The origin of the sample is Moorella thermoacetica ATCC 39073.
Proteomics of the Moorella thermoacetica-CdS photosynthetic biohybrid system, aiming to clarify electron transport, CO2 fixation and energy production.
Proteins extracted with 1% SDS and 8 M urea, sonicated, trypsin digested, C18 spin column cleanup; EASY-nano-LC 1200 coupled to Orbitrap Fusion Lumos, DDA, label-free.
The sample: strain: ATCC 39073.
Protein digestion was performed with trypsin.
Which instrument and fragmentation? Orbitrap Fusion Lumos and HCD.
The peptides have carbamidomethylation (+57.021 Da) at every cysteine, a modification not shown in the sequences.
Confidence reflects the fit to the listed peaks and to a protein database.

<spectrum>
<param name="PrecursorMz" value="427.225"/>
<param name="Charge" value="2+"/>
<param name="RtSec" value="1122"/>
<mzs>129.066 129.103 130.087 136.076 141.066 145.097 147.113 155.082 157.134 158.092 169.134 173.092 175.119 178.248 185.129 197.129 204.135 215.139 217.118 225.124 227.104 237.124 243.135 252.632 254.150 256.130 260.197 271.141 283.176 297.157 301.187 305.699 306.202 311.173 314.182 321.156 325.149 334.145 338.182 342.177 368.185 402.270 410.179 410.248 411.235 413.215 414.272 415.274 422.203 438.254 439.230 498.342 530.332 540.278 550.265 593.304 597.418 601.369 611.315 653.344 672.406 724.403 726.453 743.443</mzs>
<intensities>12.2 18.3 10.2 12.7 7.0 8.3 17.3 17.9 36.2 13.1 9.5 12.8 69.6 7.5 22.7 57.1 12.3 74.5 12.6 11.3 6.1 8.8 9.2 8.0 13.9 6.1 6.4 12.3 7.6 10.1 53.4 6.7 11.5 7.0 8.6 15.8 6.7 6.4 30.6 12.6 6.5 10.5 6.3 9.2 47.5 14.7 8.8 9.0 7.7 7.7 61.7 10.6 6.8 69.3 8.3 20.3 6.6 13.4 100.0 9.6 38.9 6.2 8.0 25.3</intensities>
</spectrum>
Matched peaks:
mz,ion
136.08,immonium Y
145.10,int AT-CO
155.08,int AT-H2O
157.13,int LA-CO
158.09,y1-NH3
173.09,int AT
175.12,y1
185.13,int LA
215.14,a2
225.12,b2-H2O
243.14,b2
297.16,y5-H2O^2
321.16,y2-NH3
338.18,y2
422.20,y3-NH3
439.23,y3
540.28,y4
593.30,y5-H2O
611.32,y5
724.40,y6
Possible sequences:
#1 ELATTYR 0.99
Molecular formula: C37H60N10O13; Measured neutral mass: 852.435 Da; Residues the ladder does not order: none